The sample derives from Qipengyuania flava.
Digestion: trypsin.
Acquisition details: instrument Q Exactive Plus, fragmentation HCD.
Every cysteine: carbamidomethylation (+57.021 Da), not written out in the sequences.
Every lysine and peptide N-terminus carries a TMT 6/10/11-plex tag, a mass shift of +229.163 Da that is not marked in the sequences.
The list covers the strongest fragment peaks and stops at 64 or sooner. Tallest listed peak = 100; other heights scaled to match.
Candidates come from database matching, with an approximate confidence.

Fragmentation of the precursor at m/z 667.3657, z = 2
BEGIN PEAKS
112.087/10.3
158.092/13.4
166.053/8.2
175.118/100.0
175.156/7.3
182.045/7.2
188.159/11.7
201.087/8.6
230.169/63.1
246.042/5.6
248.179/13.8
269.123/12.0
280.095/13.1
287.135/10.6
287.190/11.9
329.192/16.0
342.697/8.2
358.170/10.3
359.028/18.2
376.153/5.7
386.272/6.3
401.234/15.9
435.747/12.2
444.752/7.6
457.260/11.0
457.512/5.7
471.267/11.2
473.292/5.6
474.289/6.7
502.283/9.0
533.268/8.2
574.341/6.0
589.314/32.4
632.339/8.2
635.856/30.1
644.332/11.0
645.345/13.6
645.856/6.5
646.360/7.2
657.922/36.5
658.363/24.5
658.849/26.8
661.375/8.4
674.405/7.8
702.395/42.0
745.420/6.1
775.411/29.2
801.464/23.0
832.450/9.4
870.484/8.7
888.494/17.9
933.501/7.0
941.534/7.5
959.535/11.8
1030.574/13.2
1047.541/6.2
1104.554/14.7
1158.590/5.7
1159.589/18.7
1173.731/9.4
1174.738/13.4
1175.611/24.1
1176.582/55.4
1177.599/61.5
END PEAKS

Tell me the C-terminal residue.
Arginine (R).

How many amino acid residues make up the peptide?
Number of residues: 11.

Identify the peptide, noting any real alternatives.
GNTSIVSAAER (prob. 99%)

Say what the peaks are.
{"y1": 175.118, "y5": 533.268, "y6": 632.339, "y7": 745.420, "y8": 832.450, "y9": 933.501, "y10": 1047.541, "b1": 287.190, "b2": 401.234, "b3": 502.283, "b4": 589.314, "b5": 702.395, "b6": 801.464, "b7": 888.494, "b8": 959.535, "b9": 1030.574, "y1-NH3": 158.092, "y2-NH3": 287.135, "y3-NH3": 358.170, "b7-H2O": 870.484, "b8-H2O": 941.534, "a3": 474.289, "a5": 674.405, "p-H2O^2": 658.363, "p-NH3^2": 658.849, "AE internal": 201.087, "imm(R-NH3)": 112.087, "intact tag": 230.169}

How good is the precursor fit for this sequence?
Computed m/z 667.3673, giving -2.4 ppm error.